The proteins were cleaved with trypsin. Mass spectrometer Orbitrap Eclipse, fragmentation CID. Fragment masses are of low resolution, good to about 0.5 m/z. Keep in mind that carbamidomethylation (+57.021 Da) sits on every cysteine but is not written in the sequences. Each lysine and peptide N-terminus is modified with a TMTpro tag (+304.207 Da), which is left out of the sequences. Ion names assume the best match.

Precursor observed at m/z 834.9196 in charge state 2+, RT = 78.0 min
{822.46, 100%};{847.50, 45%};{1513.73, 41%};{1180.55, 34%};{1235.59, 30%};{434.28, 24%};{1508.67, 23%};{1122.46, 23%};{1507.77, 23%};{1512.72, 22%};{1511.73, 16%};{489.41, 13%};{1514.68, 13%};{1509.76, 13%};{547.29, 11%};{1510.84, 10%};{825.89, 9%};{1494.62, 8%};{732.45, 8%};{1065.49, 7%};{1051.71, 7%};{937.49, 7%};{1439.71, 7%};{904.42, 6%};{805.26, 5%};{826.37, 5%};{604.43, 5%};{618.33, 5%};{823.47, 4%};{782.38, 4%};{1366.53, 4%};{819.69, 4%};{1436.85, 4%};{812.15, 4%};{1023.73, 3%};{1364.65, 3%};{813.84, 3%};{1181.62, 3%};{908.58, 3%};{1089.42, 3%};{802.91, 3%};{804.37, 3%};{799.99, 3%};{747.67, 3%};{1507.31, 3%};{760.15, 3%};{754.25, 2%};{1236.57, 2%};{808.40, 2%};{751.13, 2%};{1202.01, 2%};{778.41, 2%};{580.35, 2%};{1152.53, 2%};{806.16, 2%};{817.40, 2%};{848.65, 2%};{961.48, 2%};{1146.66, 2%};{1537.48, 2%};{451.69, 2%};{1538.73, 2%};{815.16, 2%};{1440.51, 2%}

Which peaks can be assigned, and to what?
489.41 is y3 +WQR; 618.33 is y4 +E; 822.46 is y6 +GF; 937.49 is y7 +D; 1065.49 is y8 +Q; 1122.46 is y9 +G; 1235.59 is y10 +I; 434.28 is b1 +E; 547.29 is b2 +I; 604.43 is b3 +G; 732.45 is b4 +Q; 847.50 is b5 +D; 904.42 is b6 +G; 1051.71 is b7 +F; 1180.55 is b8 +E; 1366.53 is b9 +W; 1494.62 is b10 +Q; 804.37 is y6-H2O; 805.26 is y6-NH3; 825.89 is precursor-H2O²⁺; 806.16 is y6-NH3 13C; 823.47 is y6 13C; 848.65 is b5 13C; 1181.62 is b8 13C; 1236.57 is y10 13C

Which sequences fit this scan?
EIGQDGFEWQR (near certain)

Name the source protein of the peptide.
Isoform 4 of Microtubule-associated protein 4 (Map4, P27546-4), residues 37 to 47 (shared; other genes: 1).

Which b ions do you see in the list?
b1, b2, b3, b4, b5, b6, b7, b8, b9 and b10.

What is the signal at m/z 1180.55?
The ion at m/z 1180.55 is b8, corresponding to the first 8 residues (EIGQDGFE), charge 1+.